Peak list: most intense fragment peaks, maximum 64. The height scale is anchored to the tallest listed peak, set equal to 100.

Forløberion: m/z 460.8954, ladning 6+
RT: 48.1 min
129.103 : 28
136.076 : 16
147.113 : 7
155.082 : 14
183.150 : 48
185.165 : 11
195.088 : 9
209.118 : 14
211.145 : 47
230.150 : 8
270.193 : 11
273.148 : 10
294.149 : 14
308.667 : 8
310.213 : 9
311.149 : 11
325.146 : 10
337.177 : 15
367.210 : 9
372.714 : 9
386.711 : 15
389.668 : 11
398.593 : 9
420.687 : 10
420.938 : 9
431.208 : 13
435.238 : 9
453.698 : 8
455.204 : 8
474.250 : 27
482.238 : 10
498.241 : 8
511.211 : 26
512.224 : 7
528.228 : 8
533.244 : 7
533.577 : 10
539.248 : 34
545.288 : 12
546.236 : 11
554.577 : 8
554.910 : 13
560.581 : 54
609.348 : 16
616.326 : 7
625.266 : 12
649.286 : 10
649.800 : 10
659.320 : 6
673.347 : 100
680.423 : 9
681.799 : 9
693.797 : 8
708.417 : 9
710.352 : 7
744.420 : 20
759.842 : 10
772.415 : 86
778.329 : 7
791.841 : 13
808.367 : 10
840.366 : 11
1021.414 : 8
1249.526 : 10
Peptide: RIM[+15.9949]GAAGVPLVPGYHGHEQDIDHM[+15.9949]K (secure)
Modifications: oxidation on M3 and oxidation on M24
Formula: C119H186N36O36S2
Theoretical neutral mass: 2759.3272 Da
Backbone bonds with an ion: 16 of 24
Neutral mass: 2759.329 Da
Order not shown by the fragments: R1-I2, L10-V11, G13-Y14, H15-D20
Ion assignments: 129.103 y1-18; 136.076 imm(Y); 147.113 y1; 155.082 internal-PG; 183.150 internal-PL-28; 195.088 internal-HG; 209.118 b3^2+; 211.145 internal-PL; 230.150 y2-64; 270.193 b2; 273.148 b5^2+; 294.149 y2; 308.667 b6^2+; 310.213 internal-VPL; 337.177 b7^2+; 367.210 y3-64; 386.711 b8^2+; 431.208 y3; 435.238 b9^2+; 455.204 internal-PGYH; 474.250 b4; 482.238 y4-64; 512.224 internal-PGYHG; 528.228 y13^3+; 545.288 b5; 546.236 y4; 560.581 y14^3+; 609.348 b13-18^2+; 616.326 b6; 649.286 internal-PGYHGH; 649.800 y11-64^2+; 659.320 y5; 673.347 b7; 681.799 y11^2+; 708.417 b8-64; 710.352 y6-64; 744.420 a8; 759.842 y13-64^2+; 772.415 b8; 791.841 y13^2+; 808.367 y14-64^2+; 840.366 y14^2+

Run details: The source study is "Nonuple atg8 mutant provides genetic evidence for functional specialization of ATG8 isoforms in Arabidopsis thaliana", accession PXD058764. The specimen is from Arabidopsis thaliana. Experimental condition: strain: Col-0; material: seedlings, 7-day-old; extract: streptavidin pull-down of biotinylated proteins, on-bead trypsin digest. Digestion of the proteins employed trypsin. Instrument = Orbitrap Exploris 480; fragmentation = HCD.